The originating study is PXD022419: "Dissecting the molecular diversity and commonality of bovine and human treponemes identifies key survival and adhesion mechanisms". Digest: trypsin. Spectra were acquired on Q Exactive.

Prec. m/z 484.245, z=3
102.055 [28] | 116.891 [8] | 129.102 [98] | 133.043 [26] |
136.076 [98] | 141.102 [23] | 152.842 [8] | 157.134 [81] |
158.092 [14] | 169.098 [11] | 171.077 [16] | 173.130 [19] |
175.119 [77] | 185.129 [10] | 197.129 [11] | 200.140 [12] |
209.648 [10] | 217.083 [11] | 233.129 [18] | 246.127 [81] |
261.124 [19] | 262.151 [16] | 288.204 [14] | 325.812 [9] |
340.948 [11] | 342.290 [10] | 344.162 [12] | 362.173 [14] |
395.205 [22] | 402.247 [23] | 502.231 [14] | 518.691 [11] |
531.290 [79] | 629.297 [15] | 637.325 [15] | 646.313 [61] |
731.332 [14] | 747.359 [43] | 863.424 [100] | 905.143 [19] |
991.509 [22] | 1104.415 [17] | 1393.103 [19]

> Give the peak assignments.
102.055 E immonium
136.076 Y immonium
141.102 a2
158.092 y1-NH3
169.098 b2
175.119 y1
288.204 y2
344.162 int(PYT-H2O)
362.173 int(PYT)
402.247 y3
502.231 b5-H2O
531.290 y4
629.297 y5-NH3
646.313 y5
747.359 y6

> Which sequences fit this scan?
APYTSALTDENIR
Est. probability: 99%